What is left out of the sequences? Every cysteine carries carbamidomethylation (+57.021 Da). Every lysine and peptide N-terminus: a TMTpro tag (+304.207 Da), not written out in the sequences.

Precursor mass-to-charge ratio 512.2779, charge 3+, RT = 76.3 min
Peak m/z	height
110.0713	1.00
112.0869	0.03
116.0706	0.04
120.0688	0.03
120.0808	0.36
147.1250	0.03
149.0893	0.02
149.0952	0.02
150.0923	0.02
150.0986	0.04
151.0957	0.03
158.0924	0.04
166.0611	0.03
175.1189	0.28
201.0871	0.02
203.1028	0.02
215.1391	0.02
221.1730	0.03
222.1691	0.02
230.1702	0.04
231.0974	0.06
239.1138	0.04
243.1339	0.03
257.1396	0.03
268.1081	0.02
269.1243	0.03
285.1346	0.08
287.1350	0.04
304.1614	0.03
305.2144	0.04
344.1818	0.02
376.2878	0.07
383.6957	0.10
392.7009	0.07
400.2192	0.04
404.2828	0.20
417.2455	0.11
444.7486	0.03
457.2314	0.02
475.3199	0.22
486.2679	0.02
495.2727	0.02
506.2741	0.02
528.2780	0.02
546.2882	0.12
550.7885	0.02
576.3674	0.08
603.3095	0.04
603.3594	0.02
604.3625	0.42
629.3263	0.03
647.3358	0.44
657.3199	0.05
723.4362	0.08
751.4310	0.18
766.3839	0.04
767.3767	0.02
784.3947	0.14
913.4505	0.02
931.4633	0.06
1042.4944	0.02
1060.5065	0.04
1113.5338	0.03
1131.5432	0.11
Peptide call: VAEFHTELER, almost certain, 99%
Chemical formula: C62[13C]7H108N16[15N]2O21
Share of listed intensity explained: 90%
Cleavages seen: 9 of 9
Protein: 26S proteasome non-ATPase regulatory subunit 8 (PSMD8, P48556)
Residues: 205-214
Measured neutral mass: 1533.812 Da
Stretches of unproven order: none
Annotation: 110.0713 (immonium H), 647.3358 (y5), 604.3625 (b3), 120.0808 (immonium F), 175.1189 (y1), 475.3199 (b2), 404.2828 (b1), 751.4310 (b4), 784.3947 (y6), 546.2882 (y4), 1131.5432 (y9), 417.2455 (y3), 383.6957 (y6-H2O²⁺), 723.4362 (a4), 285.1346 (int FH), 576.3674 (a3), 376.2878 (a1), 392.7009 (y6²⁺), 931.4633 (y7), 231.0974 (int TE), 1060.5065 (y8), 158.0924 (y1-NH3), 305.2144 (whole tag), 287.1350 (y2-NH3), 766.3839 (y6-H2O), 400.2192 (y3-NH3), 239.1138 (int HT), 243.1339 (int EL), 304.1614 (y2), 112.0869 (immonium R-NH3), 629.3263 (y5-H2O), 1113.5338 (y9-H2O), 444.7486 (b5²⁺), 257.1396 (int FH-CO), 528.2780 (y4-H2O), 215.1391 (int EL-CO), 486.2679 (b6-H2O²⁺), 201.0871 (int AE), 344.1818 (int TEL), 913.4505 (y7-H2O), 495.2727 (b6²⁺), 506.2741 (precursor-H2O³⁺), 550.7885 (b7-H2O²⁺), 1042.4944 (y8-H2O), 203.1028 (int TE-CO), 457.2314 (y7-H2O²⁺)

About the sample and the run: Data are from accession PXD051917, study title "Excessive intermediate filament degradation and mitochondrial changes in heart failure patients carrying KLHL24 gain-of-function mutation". Organism(s): Homo sapiens. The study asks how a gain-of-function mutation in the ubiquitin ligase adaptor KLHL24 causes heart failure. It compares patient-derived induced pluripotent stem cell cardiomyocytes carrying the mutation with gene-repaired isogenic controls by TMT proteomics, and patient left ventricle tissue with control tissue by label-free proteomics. Proteins were proteolysed with trypsin. Peptides were fragmented with HCD and the spectra were recorded on Orbitrap Exploris 480.